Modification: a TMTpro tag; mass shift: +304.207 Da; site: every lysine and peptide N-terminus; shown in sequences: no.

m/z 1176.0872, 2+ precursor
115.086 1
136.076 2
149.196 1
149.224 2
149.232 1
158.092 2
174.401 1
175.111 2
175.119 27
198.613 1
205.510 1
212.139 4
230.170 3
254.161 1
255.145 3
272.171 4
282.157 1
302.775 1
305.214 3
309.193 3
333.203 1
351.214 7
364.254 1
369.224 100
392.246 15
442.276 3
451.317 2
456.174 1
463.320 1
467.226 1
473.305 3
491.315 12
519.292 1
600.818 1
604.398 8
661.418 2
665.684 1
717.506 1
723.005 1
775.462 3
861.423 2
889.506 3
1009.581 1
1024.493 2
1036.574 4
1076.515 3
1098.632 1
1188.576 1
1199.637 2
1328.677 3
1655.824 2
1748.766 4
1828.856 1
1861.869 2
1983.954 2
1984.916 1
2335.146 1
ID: SVLGNNFYEYYVNDPPR, near certain
PTMs: only the fixed ones
Elemental formula: C102[13C]7H156N24[15N]2O32
Calculated mass: 2350.1555 Da
Precursor error: +1.9 ppm
Explained intensity: 78%
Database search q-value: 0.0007
Source protein: GTP cyclohydrolase 1 feedback regulatory protein (Gchfr, P99025)
Taxon: Mus musculus
Precursor neutral mass: 2350.160 Da
Order taken from the database: Y10-D14
Labelled peaks:
115.086 1 none
136.076 2 imm. Y
149.196 1 none
149.224 2 none
149.232 1 none
158.092 2 y1-NH3
174.401 1 none
175.111 2 none
175.119 27 y1
198.613 1 none
205.510 1 none
212.139 4 none
230.170 3 none
254.161 1 y2-H2O
255.145 3 y2-NH3
272.171 4 y2
282.157 1 none
302.775 1 none
305.214 3 intact tag
309.193 3 none
333.203 1 none
351.214 7 y3-H2O
364.254 1 a1
369.224 100 y3
392.246 15 b1
442.276 3 none
451.317 2 none
456.174 1 int YEY
463.320 1 a2
467.226 1 y4-NH3
473.305 3 b2-H2O
491.315 12 b2
519.292 1 none
600.818 1 none
604.398 8 b3
661.418 2 b4
665.684 1 none
717.506 1 none
723.005 1 none
775.462 3 b5
861.423 2 none
889.506 3 b6
1009.581 1 none
1024.493 2 none
1036.574 4 b7
1076.515 3 none
1098.632 1 none
1188.576 1 none
1199.637 2 b8
1328.677 3 b9
1655.824 2 none
1748.766 4 none
1828.856 1 none
1861.869 2 none
1983.954 2 none
1984.916 1 none
2335.146 1 none

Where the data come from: Material from Mus musculus was analysed. The sample: strain: C57BL/6J; genotype: wild type; mixed in run: ages 6, 15, 24 and 30 months. Proteins were digested with trypsin. The measurements were made on Orbitrap Fusion Lumos.